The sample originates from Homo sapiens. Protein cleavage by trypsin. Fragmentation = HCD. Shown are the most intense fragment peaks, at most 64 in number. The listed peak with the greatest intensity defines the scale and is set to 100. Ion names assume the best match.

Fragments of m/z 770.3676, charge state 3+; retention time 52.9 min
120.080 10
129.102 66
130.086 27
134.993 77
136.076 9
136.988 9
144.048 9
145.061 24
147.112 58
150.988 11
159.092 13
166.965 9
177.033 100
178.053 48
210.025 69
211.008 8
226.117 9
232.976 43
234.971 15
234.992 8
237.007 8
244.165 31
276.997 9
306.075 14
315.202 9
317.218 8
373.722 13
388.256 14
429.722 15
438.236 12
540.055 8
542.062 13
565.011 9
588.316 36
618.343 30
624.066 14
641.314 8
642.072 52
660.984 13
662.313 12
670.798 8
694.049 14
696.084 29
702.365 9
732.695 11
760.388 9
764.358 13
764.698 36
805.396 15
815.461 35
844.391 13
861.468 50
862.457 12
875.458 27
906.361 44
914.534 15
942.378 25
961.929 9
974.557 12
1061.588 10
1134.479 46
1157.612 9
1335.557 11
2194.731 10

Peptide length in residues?
Length: 21 residues.

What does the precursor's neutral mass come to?
From (m/z − 1.00728) × 3 we get 2308.081 Da.

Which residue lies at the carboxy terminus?
Lysine (K)

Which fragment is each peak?
- 147.112: y1
- 317.218: y3
- 388.256: y4
- 618.343: y6
- 373.722: y7(2+)
- 861.468: y8
- 974.557: y9
- 1061.588: y10
- 588.316: y11(2+)
- 702.365: y13(2+)
- 906.361: b8
- 1134.479: b10
- 1335.557: b12
- 129.102: y1-H2O
- 130.086: y1-NH3
- 1157.612: y11-H2O
- 764.358: parent-H2O(3+)
- 764.698: parent-NH3(3+)

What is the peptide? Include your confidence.
DTMARSEDLDNSIDKTEAGIK
Probability correct: 99%